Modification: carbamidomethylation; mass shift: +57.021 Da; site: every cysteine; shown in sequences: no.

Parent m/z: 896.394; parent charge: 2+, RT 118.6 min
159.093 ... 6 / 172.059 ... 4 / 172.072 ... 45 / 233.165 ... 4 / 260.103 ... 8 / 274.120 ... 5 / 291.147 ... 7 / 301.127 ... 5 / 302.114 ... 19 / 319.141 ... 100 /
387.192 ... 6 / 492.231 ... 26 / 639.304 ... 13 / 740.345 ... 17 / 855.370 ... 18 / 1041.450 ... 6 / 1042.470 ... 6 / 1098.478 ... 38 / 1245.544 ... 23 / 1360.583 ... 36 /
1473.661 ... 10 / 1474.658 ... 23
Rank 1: NGFIDFGWDTFSEEK
Estimated probability: 99%
Modified residues: none; Elemental formula: C83H110N18O27; Backbone bonds with an ion: 10 of 14; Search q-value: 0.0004; Protein match: Uncharacterized protein (THAPSDRAFT_270233, B8CFG4); Protein positions: 150-164; Neutral mass: 1790.773 Da
Identified fragments:
159.09,imm. W
172.07,b2
291.15,a3
301.13,b3-H2O
302.11,b3-NH3
319.14,b3
387.19,y3-H2O
492.23,y4
639.30,y5
740.35,y6
855.37,y7
1041.45,y8
1098.48,y9
1245.54,y10
1360.58,y11
1473.66,y12

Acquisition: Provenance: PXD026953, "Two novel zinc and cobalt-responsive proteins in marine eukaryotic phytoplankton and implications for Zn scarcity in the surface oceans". Sample conditions: organism: Thalassiosira pseudonana; strain: CCMP1335; material: whole cells; treatment: cobalt added (no zinc); time: log phase; medium: EDTA-buffered trace metal seawater medium. Protease used: trypsin. Run on Q Exactive.